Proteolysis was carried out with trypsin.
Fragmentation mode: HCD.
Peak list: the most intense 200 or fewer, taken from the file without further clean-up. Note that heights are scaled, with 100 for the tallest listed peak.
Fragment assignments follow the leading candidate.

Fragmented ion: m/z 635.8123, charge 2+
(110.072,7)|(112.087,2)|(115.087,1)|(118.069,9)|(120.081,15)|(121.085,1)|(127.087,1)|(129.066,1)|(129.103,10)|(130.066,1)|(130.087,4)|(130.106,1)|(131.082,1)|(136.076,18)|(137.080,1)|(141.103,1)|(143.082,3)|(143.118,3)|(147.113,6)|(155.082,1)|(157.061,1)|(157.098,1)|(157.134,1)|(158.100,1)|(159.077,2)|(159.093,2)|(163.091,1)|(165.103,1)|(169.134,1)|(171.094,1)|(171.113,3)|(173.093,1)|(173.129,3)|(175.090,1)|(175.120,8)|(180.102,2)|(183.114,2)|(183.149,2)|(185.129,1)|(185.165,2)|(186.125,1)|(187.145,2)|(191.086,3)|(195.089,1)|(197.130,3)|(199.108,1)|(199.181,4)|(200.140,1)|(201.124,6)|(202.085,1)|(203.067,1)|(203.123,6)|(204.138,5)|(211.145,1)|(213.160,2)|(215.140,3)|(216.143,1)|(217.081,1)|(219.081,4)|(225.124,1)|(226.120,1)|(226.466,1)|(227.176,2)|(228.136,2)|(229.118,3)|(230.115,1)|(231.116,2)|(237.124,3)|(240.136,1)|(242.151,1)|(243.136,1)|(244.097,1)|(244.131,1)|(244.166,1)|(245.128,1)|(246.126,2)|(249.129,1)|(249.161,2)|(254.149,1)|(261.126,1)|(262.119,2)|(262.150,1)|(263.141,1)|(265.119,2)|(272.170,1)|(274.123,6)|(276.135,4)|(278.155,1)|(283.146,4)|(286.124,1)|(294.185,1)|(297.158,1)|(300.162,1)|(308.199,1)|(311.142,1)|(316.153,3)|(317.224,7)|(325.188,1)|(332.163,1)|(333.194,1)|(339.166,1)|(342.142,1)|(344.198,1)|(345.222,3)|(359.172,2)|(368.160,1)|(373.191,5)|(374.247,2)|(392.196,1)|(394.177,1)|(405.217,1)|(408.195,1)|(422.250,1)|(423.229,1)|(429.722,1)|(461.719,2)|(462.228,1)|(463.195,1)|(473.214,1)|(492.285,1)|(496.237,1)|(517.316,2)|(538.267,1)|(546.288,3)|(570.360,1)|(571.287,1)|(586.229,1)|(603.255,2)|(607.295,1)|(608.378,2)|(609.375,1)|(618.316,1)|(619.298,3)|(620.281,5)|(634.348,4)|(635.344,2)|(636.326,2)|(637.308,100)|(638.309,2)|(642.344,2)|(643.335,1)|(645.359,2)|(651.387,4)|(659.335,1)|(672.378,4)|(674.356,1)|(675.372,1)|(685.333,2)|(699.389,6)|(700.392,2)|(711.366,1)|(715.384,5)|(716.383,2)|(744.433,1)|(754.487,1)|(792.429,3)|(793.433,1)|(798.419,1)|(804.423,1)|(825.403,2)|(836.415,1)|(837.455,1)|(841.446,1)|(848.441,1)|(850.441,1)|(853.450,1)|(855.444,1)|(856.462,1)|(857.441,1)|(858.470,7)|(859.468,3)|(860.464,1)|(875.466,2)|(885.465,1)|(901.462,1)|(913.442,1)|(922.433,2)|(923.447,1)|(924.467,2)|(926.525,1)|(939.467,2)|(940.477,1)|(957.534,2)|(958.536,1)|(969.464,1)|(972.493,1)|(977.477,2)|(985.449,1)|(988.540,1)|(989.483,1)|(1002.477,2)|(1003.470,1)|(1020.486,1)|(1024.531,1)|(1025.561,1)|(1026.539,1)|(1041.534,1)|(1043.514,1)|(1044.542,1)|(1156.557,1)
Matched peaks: y1 +K (147.113), y2 +G (204.138), y3 +I (317.224), y4 +G (374.247), y6 +GD (546.288), y7 +V (645.359), y8 +F (792.429), y9 +M(+15.99) (939.467), b2 +SM (219.081), b3 +I (332.163), y1-H2O (129.103), y1-NH3 (130.087), y2-H2O (186.125), y9-CH4SO (875.466), y9-NH3 (922.433), y9-NH3++ (461.719), a2 (191.086), immonium F (120.081), immonium F M+1 (121.085), y1-H2O M+1 (130.106), y8 M+1 (793.433), y9 M+1 (940.477)
Best candidate: SMIM(+15.99)FVGDGIGK - near certain
Monoisotopic mass: 1269.6097 Da; Mass error: +0.2 ppm; Intensity explained: 16%; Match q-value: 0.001; Precursor neutral mass: 1269.610 Da; Order taken from the database: S1-M2, G7-D8